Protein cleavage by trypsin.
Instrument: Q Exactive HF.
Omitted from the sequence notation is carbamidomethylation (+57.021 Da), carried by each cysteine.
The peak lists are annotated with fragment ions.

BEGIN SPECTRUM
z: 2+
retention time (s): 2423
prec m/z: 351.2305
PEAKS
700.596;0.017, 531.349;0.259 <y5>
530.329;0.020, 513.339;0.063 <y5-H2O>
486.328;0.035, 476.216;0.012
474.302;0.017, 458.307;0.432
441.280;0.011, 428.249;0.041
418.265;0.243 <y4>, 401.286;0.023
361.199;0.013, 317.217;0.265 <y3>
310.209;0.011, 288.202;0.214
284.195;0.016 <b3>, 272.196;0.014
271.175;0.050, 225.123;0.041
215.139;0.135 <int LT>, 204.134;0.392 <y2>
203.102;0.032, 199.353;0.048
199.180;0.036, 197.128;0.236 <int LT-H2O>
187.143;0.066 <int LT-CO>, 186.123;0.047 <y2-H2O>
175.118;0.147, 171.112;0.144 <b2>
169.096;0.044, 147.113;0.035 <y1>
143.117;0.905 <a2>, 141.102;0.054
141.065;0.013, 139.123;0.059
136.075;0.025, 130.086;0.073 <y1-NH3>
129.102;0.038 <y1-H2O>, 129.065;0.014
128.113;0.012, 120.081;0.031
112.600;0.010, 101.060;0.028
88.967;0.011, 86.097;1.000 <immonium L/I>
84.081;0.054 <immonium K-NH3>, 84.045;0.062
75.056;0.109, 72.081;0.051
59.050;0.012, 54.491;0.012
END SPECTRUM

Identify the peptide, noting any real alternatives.
IGLTLGK
Match probability: 0.98
Not ruled out: none close

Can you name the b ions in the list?
b2 and b3.

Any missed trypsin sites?
There are none.

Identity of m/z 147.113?
The peak at m/z 147.113 is y1: the last residue (K), charge 1+.

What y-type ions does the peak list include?
y1, y2, y3, y4 and y5.